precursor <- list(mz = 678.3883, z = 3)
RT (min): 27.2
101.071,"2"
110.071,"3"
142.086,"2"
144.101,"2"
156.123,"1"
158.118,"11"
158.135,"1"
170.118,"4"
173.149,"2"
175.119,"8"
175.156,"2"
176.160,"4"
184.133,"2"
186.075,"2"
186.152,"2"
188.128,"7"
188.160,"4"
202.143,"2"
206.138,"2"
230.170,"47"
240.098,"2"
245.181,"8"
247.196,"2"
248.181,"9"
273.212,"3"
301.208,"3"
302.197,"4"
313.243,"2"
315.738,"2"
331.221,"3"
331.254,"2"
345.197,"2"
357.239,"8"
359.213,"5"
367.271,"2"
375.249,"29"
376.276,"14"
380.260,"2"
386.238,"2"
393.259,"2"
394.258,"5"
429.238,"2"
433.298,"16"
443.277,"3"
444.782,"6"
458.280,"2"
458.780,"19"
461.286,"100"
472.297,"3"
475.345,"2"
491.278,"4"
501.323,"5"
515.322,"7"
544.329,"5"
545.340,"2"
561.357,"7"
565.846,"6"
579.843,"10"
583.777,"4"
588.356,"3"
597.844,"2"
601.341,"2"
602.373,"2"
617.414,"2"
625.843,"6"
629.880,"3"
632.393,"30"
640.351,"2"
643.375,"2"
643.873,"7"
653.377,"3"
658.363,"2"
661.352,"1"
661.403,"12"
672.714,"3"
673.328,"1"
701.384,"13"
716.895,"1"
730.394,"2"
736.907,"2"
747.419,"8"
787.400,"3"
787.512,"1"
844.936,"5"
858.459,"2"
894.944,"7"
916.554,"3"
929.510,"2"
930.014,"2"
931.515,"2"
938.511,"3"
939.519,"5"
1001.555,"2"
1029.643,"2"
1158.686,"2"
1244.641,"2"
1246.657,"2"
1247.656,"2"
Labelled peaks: 376.276 -> y1 +K(+229.16), 433.298 -> y2 +G, 561.357 -> y3 +Q, 632.393 -> y4 +A, 747.419 -> y5 +N(+0.98), 1246.657 -> y9, 301.208 -> b1 +(+229.16)-A, 787.512 -> b3 +K(+229.16)E, 394.258 -> b3^2+, 916.554 -> b4 +E, 458.780 -> b4^2+, 1029.643 -> b5 +L, 515.322 -> b5^2+, 1158.686 -> b6 +E, 579.843 -> b6^2+, 643.873 -> b7^2+ +Q, 701.384 -> b8^2+ +N(+0.98), 736.907 -> b9^2+ +A, 544.329 -> y3-NH3, 730.394 -> y5-NH3, 858.459 -> y6-NH3, 273.212 -> a1, 672.714 -> parent-NH3^3+, 101.071 -> imm(Q), 230.170 -> tag ion, 1247.656 -> y9 13C
Possible sequences:
#1 (+229.16)-AK(+229.16)EELEQN(+0.98)AQGK(+229.16) [99%]
Molecular formula: C79[13C]12H152N19[15N]3O29
Mass error: +1.1 ppm
Bonds covered: 10 of 11
Protein's organism: Mus musculus
Neutral mass: 2032.143 Da

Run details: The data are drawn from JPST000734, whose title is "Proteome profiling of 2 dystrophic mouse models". Sample origin: Mus musculus. Recorded for this sample: strain: C57BL/6 background; material: tibialis anterior muscle; health: mixed: healthy and Duchenne muscular dystrophy models; multiplexed genotypes: wild type, mdx, mdx52 (3 mice each); fraction: IEF fraction 39. Digestion: trypsin. The peptide ions were fragmented by HCD; the mass spectrometer was Q Exactive.